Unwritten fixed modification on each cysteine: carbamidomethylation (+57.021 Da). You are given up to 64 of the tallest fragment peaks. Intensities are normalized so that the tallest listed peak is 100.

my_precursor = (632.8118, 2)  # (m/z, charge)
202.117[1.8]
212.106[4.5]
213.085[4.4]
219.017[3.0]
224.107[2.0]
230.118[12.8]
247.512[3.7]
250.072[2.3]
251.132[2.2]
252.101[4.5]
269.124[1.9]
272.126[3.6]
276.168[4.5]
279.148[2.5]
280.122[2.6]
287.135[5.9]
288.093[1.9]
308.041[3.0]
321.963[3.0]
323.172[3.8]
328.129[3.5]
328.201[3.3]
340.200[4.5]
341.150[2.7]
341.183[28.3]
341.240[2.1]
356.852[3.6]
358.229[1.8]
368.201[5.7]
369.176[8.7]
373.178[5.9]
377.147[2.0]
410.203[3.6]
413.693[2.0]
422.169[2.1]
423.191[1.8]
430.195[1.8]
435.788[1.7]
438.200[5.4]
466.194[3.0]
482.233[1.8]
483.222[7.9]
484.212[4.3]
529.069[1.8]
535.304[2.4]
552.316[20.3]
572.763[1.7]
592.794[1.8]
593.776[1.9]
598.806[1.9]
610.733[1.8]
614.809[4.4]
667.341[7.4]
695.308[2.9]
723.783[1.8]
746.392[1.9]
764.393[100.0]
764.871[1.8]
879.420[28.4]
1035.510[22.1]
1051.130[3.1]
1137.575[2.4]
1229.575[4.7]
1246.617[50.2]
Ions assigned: 276.168 is y2 +TR, 552.316 is y4 +YI, 667.341 is y5 +D, 764.393 is y6 +P, 879.420 is y7 +D, 1035.510 is y9 +GV, 287.135 is b3 +QTG, 213.085 is b2-NH3, 269.124 is b3-H2O, 369.176 is b4-NH3, 483.222 is b5-H2O, 202.117 is a2, 272.126 is internal-GVD
Sequence: QTGVDPDYITR [99%]
PTMs: none; Elemental formula: C54H85N15O20; Monoisotopic mass: 1263.6095 Da; Precursor error: -0.4 ppm; Explained intensity: 49%; Bond coverage: 7 of 10; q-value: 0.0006; Protein's organism: Saccharomyces cerevisiae; Residues whose order the peaks leave open: Q1-T2, Y8-I9, T10-R11

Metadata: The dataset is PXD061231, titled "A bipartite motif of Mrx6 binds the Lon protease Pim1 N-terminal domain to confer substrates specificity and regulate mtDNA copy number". The sample under study is from Saccharomyces cerevisiae. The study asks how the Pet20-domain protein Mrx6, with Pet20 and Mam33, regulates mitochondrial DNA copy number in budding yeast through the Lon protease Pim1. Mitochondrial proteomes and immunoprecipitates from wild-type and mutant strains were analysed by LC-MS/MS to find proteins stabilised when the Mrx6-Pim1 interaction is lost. Sample details: material: mitochondria. Digest: trypsin. The instrument in this experiment was impact II. Where isotope peaks gave a fragment's charge, it was converted to its singly charged m/z.